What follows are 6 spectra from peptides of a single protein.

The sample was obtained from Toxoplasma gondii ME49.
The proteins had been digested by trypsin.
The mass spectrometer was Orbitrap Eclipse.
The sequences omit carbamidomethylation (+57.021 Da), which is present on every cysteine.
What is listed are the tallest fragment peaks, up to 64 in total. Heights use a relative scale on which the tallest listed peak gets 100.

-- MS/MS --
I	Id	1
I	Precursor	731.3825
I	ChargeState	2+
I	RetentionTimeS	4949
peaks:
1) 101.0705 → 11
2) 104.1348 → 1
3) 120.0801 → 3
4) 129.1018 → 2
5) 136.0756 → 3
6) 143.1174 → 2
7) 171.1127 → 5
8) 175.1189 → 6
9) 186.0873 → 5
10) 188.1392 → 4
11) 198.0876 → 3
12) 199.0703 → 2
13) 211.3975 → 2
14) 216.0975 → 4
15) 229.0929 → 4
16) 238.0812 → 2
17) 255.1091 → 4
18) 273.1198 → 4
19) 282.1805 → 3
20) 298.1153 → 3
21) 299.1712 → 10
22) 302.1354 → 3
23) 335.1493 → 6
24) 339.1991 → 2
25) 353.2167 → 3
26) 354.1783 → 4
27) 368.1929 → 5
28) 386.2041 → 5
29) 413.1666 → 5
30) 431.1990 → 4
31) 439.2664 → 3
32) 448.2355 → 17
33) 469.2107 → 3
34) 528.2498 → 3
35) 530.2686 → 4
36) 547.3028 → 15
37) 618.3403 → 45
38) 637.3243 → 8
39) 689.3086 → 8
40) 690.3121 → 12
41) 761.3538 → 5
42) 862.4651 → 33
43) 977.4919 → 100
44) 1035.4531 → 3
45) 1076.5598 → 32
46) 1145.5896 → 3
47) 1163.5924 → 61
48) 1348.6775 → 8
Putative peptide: LGQSVDMIAVLCR (99%)
Peaks accounted for:
imm. Q: 101.0705
a(2): 143.1174
b(2): 171.1127
y(1): 175.1189
internal GQ: 186.0873
internal QS-18: 198.0876
internal QS: 216.0975
internal GQS-18: 255.1091
internal GQS: 273.1198
b(3): 299.1712
internal SVD: 302.1354
y(2): 335.1493
b(4)-18: 368.1929
b(4): 386.2041
internal DMIA: 431.1990
y(3): 448.2355
y(4): 547.3028
y(5): 618.3403
y(11)-18^2+: 637.3243
y(7): 862.4651
y(8): 977.4919
y(9): 1076.5598
y(10)-18: 1145.5896
y(10): 1163.5924
y(12): 1348.6775

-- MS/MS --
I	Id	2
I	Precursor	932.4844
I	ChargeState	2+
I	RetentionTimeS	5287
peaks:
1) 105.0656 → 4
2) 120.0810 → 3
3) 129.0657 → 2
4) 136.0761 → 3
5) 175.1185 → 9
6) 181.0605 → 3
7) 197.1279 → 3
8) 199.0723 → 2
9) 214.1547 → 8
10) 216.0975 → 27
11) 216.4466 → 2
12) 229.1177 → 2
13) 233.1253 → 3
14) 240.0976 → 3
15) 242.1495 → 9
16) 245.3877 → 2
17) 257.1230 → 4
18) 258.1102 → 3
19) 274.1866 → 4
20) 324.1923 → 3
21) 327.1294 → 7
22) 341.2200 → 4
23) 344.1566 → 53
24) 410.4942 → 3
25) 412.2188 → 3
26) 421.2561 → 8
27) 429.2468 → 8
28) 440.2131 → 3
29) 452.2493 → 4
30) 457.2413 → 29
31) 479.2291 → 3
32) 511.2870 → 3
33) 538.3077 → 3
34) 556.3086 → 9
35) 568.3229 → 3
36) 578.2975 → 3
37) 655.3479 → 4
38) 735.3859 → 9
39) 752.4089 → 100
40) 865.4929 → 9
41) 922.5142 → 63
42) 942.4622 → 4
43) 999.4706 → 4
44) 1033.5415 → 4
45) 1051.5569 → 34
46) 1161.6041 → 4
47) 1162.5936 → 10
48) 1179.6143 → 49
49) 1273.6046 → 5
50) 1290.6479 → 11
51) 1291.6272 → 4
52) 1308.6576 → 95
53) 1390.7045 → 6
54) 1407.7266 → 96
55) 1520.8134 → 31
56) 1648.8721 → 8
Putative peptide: SQQIVEQEGLPSFFVR (99%)
Peaks accounted for:
imm. F: 120.0810
y(1): 175.1185
b(2)-17: 199.0723
internal QI-28: 214.1547
b(2): 216.0975
internal VE: 229.1177
internal EQ-18: 240.0976
internal QI: 242.1495
internal QQ: 257.1230
internal EQ: 258.1102
y(2): 274.1866
b(3)-17: 327.1294
internal QIV: 341.2200
b(3): 344.1566
y(3): 421.2561
a(4): 429.2468
b(4)-17: 440.2131
b(4): 457.2413
internal PSFF: 479.2291
b(5): 556.3086
y(4): 568.3229
internal PSFFV: 578.2975
y(6)-17: 735.3859
y(6): 752.4089
y(7): 865.4929
y(8): 922.5142
b(9): 999.4706
y(9)-18: 1033.5415
y(9): 1051.5569
y(10)-18: 1161.6041
y(10)-17: 1162.5936
y(10): 1179.6143
y(11)-18: 1290.6479
y(11)-17: 1291.6272
y(11): 1308.6576
y(12)-17: 1390.7045
y(12): 1407.7266
y(13): 1520.8134
y(14): 1648.8721

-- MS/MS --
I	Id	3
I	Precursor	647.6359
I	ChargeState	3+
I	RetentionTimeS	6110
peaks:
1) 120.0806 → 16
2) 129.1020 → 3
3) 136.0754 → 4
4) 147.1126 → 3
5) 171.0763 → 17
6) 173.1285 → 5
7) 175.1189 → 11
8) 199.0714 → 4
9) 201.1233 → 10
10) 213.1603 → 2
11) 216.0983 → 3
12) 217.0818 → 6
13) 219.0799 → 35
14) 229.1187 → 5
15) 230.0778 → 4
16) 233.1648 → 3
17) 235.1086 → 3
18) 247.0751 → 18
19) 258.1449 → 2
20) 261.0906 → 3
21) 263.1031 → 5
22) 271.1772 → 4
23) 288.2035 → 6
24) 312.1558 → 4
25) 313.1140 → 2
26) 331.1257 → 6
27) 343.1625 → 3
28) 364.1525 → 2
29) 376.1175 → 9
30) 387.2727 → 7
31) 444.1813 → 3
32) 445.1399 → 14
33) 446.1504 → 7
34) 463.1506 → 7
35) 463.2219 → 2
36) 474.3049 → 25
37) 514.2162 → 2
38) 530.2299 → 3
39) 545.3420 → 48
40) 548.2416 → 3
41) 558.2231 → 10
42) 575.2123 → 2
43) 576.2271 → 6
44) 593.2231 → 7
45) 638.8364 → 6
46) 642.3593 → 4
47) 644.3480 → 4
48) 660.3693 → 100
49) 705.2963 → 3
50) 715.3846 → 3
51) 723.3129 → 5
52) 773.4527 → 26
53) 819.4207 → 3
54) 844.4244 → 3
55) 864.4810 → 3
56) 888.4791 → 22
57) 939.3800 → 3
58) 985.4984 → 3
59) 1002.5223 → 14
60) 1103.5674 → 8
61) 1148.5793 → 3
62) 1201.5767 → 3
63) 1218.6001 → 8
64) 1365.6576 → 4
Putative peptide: DMESLFDTNDLDASVIR (99%)
Peaks accounted for:
imm. F: 120.0806
internal SL-28: 173.1285
y(1): 175.1189
internal ES-18: 199.0714
internal SL: 201.1233
internal VI: 213.1603
internal TN: 216.0983
internal ES: 217.0818
a(2): 219.0799
internal DL: 229.1187
internal ND: 230.0778
internal FD-28: 235.1086
b(2): 247.0751
internal ASV: 258.1449
internal ME: 261.0906
internal FD: 263.1031
y(2)-17: 271.1772
y(2): 288.2035
internal DTN-18: 313.1140
internal DTN: 331.1257
internal NDL: 343.1625
internal FDT: 364.1525
b(3): 376.1175
y(3): 387.2727
b(4)-18: 445.1399
internal DTND: 446.1504
b(4): 463.1506
internal SLFD: 463.2219
y(4): 474.3049
y(5): 545.3420
b(5)-18: 558.2231
y(6)-18: 642.3593
y(6): 660.3693
b(6)-18: 705.2963
y(7): 773.4527
y(8): 888.4791
b(8): 939.3800
y(9)-17: 985.4984
y(9): 1002.5223
y(10): 1103.5674
y(11)-17: 1201.5767
y(11): 1218.6001
y(12): 1365.6576

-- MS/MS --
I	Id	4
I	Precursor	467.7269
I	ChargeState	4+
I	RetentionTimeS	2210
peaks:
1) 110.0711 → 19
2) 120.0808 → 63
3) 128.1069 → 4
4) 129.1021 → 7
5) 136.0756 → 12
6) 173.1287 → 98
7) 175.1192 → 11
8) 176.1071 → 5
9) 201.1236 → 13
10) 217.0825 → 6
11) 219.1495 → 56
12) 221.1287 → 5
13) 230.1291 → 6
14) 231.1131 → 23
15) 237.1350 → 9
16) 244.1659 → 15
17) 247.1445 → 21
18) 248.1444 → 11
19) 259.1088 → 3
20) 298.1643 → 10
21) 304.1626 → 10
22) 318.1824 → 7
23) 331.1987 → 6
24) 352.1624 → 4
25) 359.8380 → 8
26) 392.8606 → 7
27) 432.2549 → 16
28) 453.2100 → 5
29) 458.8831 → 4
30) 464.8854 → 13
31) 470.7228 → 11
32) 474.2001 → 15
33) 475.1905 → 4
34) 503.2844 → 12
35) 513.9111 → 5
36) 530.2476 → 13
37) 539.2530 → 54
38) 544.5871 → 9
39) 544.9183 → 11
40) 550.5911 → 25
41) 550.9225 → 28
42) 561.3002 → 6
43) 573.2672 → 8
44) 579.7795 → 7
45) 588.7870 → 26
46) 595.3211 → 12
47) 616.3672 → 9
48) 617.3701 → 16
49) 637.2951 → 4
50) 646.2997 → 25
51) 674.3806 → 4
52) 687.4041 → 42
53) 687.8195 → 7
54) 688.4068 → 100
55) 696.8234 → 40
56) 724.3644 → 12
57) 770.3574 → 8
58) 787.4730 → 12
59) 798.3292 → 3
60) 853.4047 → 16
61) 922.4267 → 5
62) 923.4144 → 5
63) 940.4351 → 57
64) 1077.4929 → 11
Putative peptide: SLQFTDVHSEEYKER (99%)
Peaks accounted for:
imm. H: 110.0711
imm. F: 120.0808
imm. Y: 136.0756
a(2): 173.1287
y(1): 175.1192
b(2): 201.1236
internal TD: 217.0825
internal VH: 237.1350
y(4)^2+: 298.1643
y(2): 304.1626
internal DVH: 352.1624
y(8)^3+: 359.8380
y(9)^3+: 392.8606
y(3): 432.2549
internal TDVH: 453.2100
y(11)^3+: 464.8854
y(7)^2+: 470.7228
y(12)^3+: 513.9111
y(8)-18^2+: 530.2476
y(8)^2+: 539.2530
y(9)-18^2+: 579.7795
y(9)^2+: 588.7870
y(4): 595.3211
b(11)^2+: 637.2951
y(10)^2+: 646.2997
y(11)-18^2+: 687.8195
y(11)^2+: 696.8234
y(5): 724.3644
y(12)^2+: 770.3574
y(6): 853.4047
y(7)-18: 922.4267
y(7)-17: 923.4144
y(7): 940.4351
y(8): 1077.4929

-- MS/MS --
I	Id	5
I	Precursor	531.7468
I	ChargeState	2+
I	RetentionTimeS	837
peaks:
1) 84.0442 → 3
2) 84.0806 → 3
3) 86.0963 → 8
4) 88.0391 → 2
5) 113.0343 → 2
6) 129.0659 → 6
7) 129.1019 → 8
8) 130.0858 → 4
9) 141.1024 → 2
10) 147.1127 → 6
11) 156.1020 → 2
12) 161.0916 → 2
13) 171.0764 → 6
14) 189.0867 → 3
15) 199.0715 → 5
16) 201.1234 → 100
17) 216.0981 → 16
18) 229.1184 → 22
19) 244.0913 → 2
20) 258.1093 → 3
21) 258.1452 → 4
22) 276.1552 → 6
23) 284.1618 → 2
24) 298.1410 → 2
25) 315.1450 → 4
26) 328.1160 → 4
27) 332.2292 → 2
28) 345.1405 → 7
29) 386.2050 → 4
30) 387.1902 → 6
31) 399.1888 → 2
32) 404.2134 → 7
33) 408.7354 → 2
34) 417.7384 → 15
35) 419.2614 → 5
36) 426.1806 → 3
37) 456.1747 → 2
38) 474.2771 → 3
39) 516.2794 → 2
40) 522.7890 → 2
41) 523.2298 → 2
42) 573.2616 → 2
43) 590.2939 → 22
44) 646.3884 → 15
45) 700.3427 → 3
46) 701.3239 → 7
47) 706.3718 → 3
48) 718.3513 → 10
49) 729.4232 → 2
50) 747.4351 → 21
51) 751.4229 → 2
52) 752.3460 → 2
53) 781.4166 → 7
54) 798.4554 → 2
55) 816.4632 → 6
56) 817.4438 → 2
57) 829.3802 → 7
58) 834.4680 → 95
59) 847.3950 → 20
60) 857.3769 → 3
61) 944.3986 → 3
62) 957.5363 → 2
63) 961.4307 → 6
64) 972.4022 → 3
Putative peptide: TNEQWQEK (99%)
Peaks accounted for:
imm. E-18: 84.0442
imm. K-17: 84.0806
y(1)-18: 129.1019
y(1)-17: 130.0858
y(1): 147.1127
b(2)-17: 199.0715
b(2): 216.0981
y(2)-18: 258.1452
y(2): 276.1552
b(3)-17: 328.1160
b(3): 345.1405
y(3)-18: 386.2050
y(3)-17: 387.1902
y(3): 404.2134
b(4)-17: 456.1747
precursor-17^2+: 523.2298
y(4)-17: 573.2616
y(4): 590.2939
y(5)-18: 700.3427
y(5)-17: 701.3239
y(5): 718.3513
y(6)-18: 829.3802
y(6): 847.3950
y(7): 961.4307

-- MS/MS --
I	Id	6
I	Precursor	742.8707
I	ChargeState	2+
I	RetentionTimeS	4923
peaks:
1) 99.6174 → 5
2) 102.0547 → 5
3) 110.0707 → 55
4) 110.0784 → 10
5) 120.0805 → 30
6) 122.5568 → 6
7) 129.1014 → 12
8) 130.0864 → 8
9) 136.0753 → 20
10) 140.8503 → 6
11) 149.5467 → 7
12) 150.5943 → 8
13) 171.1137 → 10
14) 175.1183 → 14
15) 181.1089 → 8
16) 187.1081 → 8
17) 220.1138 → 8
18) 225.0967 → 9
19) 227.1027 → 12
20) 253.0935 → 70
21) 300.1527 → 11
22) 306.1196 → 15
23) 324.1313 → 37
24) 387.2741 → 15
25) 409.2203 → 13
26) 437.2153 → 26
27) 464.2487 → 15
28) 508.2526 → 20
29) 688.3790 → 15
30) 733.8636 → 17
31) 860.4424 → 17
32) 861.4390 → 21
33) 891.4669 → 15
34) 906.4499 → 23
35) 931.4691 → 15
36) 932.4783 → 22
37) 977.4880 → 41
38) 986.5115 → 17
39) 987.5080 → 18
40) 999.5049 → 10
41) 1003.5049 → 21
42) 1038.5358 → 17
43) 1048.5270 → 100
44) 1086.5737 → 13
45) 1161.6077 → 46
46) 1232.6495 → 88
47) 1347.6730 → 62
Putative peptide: HDAIAASMWDLVR (99%)
Peaks accounted for:
imm. H: 110.0707
y(1): 175.1183
a(2): 225.0967
b(2): 253.0935
b(3)-18: 306.1196
b(3): 324.1313
y(3): 387.2741
a(4): 409.2203
b(4): 437.2153
b(5): 508.2526
y(5): 688.3790
precursor-18^2+: 733.8636
y(7): 906.4499
y(8): 977.4880
y(9): 1048.5270
y(10): 1161.6077
y(11): 1232.6495
y(12): 1347.6730

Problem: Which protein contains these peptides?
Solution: Eukaryotic translation initiation factor 3 subunit C (TGME49_294620, S8GL66).

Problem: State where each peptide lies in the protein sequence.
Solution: SQQIVEQEGLPSFFVR (105-120), TNEQWQEK (160-167), DMESLFDTNDLDASVIR (300-316), SLQFTDVHSEEYKER (459-473), LGQSVDMIAVLCR (474-486), HDAIAASMWDLVR (515-527).

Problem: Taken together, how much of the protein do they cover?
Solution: They cover 82 of 971 residues (8%).